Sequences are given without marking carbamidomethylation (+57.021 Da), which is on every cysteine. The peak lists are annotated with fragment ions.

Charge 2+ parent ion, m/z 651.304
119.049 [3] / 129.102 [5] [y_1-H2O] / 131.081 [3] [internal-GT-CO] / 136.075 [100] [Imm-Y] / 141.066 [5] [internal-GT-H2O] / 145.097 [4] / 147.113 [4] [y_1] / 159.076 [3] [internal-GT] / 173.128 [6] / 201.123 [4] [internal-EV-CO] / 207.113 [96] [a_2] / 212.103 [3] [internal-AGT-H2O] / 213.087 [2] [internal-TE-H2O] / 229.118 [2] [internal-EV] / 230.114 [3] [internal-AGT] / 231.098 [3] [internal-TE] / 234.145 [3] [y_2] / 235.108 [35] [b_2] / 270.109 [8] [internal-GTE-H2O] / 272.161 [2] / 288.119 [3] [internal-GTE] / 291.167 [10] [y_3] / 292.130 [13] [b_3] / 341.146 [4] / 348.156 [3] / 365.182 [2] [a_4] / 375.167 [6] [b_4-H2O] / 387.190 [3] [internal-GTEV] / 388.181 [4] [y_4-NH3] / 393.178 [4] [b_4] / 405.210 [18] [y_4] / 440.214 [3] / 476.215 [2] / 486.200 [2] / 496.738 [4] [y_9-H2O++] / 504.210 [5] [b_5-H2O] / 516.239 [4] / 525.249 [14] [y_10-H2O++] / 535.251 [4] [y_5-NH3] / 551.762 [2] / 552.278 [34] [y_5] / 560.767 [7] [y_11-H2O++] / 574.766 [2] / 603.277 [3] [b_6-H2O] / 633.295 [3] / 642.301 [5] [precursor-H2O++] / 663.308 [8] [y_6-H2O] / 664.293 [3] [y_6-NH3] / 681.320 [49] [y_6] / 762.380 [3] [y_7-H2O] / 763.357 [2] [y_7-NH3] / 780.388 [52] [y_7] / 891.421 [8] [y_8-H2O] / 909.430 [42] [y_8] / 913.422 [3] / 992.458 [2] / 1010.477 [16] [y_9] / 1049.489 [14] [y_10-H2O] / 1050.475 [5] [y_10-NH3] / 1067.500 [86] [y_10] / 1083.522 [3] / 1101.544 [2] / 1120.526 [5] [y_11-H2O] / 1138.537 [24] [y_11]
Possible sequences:
- YAGTEVEFNGSK	very high
Modified residues: none | Calculated monoisotopic mass: 1300.5935 Da | Bonds covered: 11 of 11 | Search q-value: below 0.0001 | Source protein: 20 kDa chaperonin, chloroplastic (KIW84_040675, A0A9D4X7V9)

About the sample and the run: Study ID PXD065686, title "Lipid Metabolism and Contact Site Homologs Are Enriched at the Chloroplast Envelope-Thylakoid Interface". The analysed material came from Lathyrus oleraceus. enzyme=trypsin. Note that the instrument was Orbitrap Eclipse.